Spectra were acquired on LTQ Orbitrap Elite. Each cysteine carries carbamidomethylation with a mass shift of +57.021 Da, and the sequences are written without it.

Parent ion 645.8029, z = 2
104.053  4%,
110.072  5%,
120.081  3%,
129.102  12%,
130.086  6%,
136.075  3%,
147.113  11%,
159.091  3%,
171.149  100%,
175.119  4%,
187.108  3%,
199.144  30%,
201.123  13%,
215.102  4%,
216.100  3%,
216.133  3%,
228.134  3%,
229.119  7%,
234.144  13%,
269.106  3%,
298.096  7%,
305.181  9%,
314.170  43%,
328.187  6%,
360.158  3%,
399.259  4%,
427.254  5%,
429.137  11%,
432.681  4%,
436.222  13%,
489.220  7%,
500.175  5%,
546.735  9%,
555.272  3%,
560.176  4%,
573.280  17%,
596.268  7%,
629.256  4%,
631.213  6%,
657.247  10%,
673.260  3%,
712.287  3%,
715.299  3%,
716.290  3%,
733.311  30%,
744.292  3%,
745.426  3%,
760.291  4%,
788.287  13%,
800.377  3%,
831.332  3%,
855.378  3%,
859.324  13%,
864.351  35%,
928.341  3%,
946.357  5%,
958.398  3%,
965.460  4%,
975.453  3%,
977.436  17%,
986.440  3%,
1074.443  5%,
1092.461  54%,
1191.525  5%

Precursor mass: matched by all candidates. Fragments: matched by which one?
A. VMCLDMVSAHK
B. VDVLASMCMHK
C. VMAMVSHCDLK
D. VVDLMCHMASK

The peptide is VVDLMCHMASK (D).

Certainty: 0.99
Labelled peaks:
  147.11 y1
  234.14 y2
  305.18 y3
  436.22 y4
  573.28 y5
  733.31 y6
  864.35 y7
  432.68 y7++
  977.44 y8
  489.22 y8++
  1092.46 y9
  546.74 y9++
  1191.53 y10
  596.27 y10++
  199.14 b2
  314.17 b3
  427.25 b4
  855.38 b7
  129.10 y1-H2O
  130.09 y1-NH3
  216.13 y2-H2O
  555.27 y5-H2O
  715.30 y6-H2O
  716.29 y6-NH3
  1074.44 y9-H2O
  171.15 a2
  399.26 a4
  187.11 internal VD-CO
  201.12 internal DL-CO
  215.10 internal VD
  229.12 internal DL
  269.11 internal HM
  298.10 internal CH
  328.19 internal VDL
  360.16 internal DLM
  429.14 internal MCH
  500.18 internal CHMA
  560.18 internal MCHM
  104.05 M immonium
  110.07 H immonium